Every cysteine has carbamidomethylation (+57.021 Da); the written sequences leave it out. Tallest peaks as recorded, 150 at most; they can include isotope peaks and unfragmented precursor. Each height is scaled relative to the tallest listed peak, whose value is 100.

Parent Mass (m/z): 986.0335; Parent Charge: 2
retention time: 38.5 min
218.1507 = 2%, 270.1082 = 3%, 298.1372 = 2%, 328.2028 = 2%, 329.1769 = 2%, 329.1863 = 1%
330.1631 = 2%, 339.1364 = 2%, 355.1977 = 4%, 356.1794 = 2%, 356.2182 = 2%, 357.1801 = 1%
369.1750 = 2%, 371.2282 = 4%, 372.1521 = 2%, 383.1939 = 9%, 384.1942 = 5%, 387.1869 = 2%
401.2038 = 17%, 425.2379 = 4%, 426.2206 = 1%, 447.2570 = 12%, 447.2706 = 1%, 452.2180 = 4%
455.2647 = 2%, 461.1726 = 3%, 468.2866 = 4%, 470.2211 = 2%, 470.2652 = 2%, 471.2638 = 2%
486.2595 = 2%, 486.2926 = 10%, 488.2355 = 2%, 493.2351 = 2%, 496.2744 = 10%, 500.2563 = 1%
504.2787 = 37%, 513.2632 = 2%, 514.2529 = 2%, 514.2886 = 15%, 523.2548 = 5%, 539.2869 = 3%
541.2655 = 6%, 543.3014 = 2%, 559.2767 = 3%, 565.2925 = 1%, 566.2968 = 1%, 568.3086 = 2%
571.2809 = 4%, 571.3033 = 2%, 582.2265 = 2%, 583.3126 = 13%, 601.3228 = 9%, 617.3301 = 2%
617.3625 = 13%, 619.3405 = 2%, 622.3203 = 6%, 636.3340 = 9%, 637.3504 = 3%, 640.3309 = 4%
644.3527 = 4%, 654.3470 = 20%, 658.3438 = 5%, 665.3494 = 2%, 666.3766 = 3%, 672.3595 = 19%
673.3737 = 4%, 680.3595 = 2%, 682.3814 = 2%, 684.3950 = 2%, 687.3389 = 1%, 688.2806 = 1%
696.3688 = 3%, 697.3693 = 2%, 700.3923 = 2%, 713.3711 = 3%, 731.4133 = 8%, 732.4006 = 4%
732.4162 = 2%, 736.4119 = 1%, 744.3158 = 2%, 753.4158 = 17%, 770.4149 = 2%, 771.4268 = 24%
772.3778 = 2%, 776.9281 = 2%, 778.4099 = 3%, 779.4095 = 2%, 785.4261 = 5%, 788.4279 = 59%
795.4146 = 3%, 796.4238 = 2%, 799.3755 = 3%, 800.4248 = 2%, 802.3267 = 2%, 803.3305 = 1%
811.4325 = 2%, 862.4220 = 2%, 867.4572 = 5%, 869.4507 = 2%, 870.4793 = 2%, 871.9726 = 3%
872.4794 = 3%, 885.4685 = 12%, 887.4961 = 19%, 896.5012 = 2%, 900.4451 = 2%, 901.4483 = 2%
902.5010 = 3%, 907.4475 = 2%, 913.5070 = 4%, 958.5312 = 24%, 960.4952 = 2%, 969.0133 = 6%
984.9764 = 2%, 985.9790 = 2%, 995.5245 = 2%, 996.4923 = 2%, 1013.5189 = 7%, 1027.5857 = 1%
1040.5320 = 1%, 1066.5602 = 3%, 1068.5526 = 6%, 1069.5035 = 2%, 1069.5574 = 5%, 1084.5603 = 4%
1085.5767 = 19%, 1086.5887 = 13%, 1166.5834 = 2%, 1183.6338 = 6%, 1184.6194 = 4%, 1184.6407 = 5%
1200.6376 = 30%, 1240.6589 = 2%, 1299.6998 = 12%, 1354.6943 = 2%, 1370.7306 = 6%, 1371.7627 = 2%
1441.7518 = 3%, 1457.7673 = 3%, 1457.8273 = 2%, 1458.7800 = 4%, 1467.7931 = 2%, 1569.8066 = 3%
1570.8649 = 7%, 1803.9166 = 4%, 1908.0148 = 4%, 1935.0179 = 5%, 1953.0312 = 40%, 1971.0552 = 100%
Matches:
1) LDATLSAVNQAVGNIGTQAK (confidence 99%)
Modified residues: none
Monoisotopic mass: 1970.0433 Da
Error: +4.7 ppm
Backbone bonds with an ion: 15 of 19
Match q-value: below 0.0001
Source protein: Flagellin FljJ (fljJ, P02969)
Species: Caulobacter vibrioides
Order not shown by the fragments: L1-D2, A3-T4, T17-Q18, A19-K20
Annotation: {"218.1507": "y2+", "329.1863": "y3-NH3+", "371.2282": "internal LSAV", "383.1939": "b4-H2O+", "384.1942": "b4-H2O+ 13C", "401.2038": "b4+", "447.2570": "y4+", "471.2638": "y10-NH3++", "486.2926": "a5+", "496.2744": "b5-H2O+", "504.2787": "y5+", "514.2886": "b5+", "583.3126": "b6-H2O+", "601.3228": "b6+", "617.3625": "y6+", "654.3470": "b7-H2O+", "672.3595": "b7+", "731.4133": "y7+", "732.4162": "y7+ 13C", "753.4158": "b8-H2O+", "770.4149": "y8-H2O+", "771.4268": "b8+", "776.9281": "y16-H2O++", "788.4279": "y8+", "867.4572": "b9-H2O+", "870.4793": "y9-NH3+", "871.9726": "y18++", "872.4794": "y18++ 13C", "885.4685": "b9+", "887.4961": "y9+", "958.5312": "y10+", "995.5245": "b10-H2O+", "996.4923": "b10-NH3+", "1013.5189": "b10+", "1066.5602": "b11-H2O+", "1084.5603": "b11+", "1183.6338": "b12+", "1184.6407": "b12+ 13C", "1200.6376": "y12+", "1240.6589": "b13+", "1299.6998": "y13+", "1354.6943": "b14+", "1370.7306": "y14+", "1457.7673": "y15+", "1458.7800": "y15+ 13C", "1467.7931": "b15+", "1570.8649": "y16+", "1971.0552": "prec+"}

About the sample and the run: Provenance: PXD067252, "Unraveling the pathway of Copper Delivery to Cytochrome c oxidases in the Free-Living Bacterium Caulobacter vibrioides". organism=Caulobacter vibrioides NA1000. Proteins were proteolysed with trypsin. The experiment used timsTOF Pro as its mass spectrometer.